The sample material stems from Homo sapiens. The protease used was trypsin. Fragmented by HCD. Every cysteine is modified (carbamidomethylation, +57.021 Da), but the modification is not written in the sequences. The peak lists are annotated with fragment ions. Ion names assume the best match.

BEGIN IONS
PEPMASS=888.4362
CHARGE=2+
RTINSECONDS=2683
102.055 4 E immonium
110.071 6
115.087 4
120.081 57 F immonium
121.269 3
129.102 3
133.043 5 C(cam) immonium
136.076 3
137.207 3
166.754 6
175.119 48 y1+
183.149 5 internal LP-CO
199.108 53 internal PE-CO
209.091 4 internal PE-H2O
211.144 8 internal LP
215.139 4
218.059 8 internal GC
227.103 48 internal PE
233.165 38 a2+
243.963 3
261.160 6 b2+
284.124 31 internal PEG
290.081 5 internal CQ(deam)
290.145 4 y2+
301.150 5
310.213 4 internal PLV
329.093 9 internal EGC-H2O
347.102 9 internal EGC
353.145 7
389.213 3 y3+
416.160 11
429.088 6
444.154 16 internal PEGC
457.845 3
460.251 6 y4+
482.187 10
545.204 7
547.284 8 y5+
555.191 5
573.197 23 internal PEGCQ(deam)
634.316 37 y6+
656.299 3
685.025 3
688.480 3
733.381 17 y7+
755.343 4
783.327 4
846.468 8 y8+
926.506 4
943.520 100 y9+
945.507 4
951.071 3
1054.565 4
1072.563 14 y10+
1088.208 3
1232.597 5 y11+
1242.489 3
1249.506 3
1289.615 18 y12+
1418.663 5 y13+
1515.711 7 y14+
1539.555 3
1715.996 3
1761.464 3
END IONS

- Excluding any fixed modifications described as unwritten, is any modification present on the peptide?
  Yes, specifically deamidation on Q7.

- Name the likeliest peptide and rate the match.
  1. FLPEGCQ(deam)PLVSSAVDR (0.99)